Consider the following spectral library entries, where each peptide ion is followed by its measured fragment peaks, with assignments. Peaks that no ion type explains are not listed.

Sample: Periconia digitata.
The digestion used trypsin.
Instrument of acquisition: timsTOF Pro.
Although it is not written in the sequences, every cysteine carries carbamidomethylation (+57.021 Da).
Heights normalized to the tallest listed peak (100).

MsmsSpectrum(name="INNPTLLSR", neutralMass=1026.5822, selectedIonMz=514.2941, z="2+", ions=[(228.1290, 5, "b2"), (262.1480, 1, "y2"), (342.1740, 4, "b3"), (343.7100, 4, "y6++"), (358.2090, 1, "y3-NH3"), (375.2300, 9, "y3"), (391.7290, 1, "y7-H2O++"), (488.3090, 5, "y4"), (540.2740, 2, "b5"), (589.3620, 10, "y5"), (686.4130, 100, "y6"), (800.4580, 63, "y7"), (896.4930, 1, "y8-H2O"), (914.4960, 27, "y8")])
Confidence: 0.99

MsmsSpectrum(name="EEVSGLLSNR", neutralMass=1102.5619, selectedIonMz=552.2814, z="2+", ions=[(259.0910, 7, "b2"), (340.1430, 6, "b3-H2O"), (371.2240, 1, "int(SGLL)"), (376.1860, 7, "y3"), (445.1850, 1, "b4"), (489.2740, 21, "y4"), (602.3530, 16, "y5"), (659.3770, 48, "y6"), (728.3990, 6, "y7-H2O"), (746.4090, 100, "y7"), (845.4760, 55, "y8")])
Confidence: 0.99

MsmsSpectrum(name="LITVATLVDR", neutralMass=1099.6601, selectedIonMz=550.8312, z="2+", ions=[(227.1700, 2, "b2"), (290.1400, 1, "y2"), (310.2080, 5, "b3-H2O"), (328.2240, 2, "b3"), (389.2080, 4, "y3"), (409.2780, 3, "b4-H2O"), (480.3120, 1, "b5-H2O"), (498.3170, 2, "b5"), (502.2980, 6, "y4"), (585.3410, 3, "y5-H2O"), (603.3420, 20, "y5"), (656.3690, 2, "y6-H2O"), (674.3780, 54, "y6"), (694.4450, 1, "b7-H2O"), (755.4360, 1, "y7-H2O"), (773.4460, 28, "y7"), (856.4820, 7, "y8-H2O"), (874.4940, 100, "y8"), (969.5600, 2, "y9-H2O"), (987.5720, 5, "y9")])
Confidence: 0.99

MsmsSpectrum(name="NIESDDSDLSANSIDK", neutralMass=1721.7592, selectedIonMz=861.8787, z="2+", ions=[(228.1300, 1, "b2"), (357.1760, 5, "b3"), (375.2210, 1, "y3"), (444.2060, 2, "b4"), (462.2530, 2, "y4"), (559.2420, 2, "b5"), (576.2930, 5, "y5"), (647.3300, 6, "y6"), (674.2530, 2, "b6"), (716.3550, 2, "y7-H2O"), (734.3630, 18, "y7"), (739.3170, 2, "y14-H2O++"), (744.2690, 2, "b7-NH3"), (761.2950, 1, "b7"), (858.3070, 2, "b8-H2O"), (876.3260, 2, "b8"), (962.4790, 3, "y9"), (989.4140, 3, "b9"), (1049.5050, 5, "y10"), (1076.4351, 2, "b10"), (1147.5129, 1, "y11-NH3"), (1164.5270, 4, "y11"), (1279.5590, 1, "y12"), (1280.5620, 2, "y12 13C"), (1331.5460, 1, "b13-NH3"), (1348.5870, 2, "y13-H2O"), (1366.5840, 8, "y13"), (1444.6000, 1, "b14-NH3"), (1495.6390, 13, "y14"), (1608.6920, 6, "y15"), (1722.7520, 100, "parent")])
Confidence: 0.99

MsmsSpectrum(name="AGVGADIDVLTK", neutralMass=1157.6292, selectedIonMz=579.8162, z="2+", ions=[(361.2420, 3, "y3"), (460.3080, 3, "y4"), (471.2160, 2, "b6"), (535.2960, 2, "y11-H2O++"), (575.3370, 7, "y5"), (584.2970, 1, "b7"), (681.3110, 1, "b8-H2O"), (688.4230, 11, "y6"), (699.3360, 2, "b8"), (798.3940, 2, "b9"), (803.4470, 34, "y7"), (874.4850, 23, "y8"), (913.4990, 2, "y9-H2O"), (931.5060, 100, "y9"), (1012.5390, 2, "b11"), (1030.5690, 13, "y10"), (1087.5920, 3, "y11"), (1158.6300, 8, "parent")])
Confidence: 0.99